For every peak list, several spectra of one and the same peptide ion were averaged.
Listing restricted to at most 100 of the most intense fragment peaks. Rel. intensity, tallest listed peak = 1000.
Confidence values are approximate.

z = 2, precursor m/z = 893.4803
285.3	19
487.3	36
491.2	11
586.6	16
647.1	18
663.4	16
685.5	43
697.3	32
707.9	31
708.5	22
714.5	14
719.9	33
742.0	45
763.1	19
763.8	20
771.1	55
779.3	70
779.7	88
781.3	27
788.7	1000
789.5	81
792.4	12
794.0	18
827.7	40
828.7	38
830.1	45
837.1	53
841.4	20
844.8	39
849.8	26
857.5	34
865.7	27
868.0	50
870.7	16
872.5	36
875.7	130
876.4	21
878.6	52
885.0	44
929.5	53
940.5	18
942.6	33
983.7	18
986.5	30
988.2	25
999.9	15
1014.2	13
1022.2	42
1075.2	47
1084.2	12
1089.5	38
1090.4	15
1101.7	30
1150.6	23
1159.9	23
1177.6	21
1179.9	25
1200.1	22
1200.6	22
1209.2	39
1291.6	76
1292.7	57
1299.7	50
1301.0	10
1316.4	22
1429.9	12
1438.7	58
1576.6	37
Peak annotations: [(487.3, "y4"), (685.5, "y6 +VV"), (929.5, "y8 +ED"), (1177.6, "y10 +TF"), (1291.6, "y11 +N"), (1438.7, "y12 +F"), (719.9, "y12^2"), (788.7, "y13^2 +H"), (837.1, "y14^2 +P"), (857.5, "b7"), (986.5, "b8 +E"), (1200.6, "b10 +DV"), (1299.7, "b11 +V"), (779.7, "y13-H2O^2"), (1292.7, "y11 M+1")]
Candidate sequences:
- LPHFNTFEDVVNLLK	secure, 99%
Modifications: none; Theoretical neutral mass: 1784.9461 Da; From protein: NAD-dependent histone deacetylase sir2 (sir2, O94640); Position in protein: 140-154; Order not shown by the fragments: T6-F7, N12-K15

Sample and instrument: The material is from Schizosaccharomyces pombe. Note that fragmentation was by CID. Fragment tolerance: 0.5 m/z.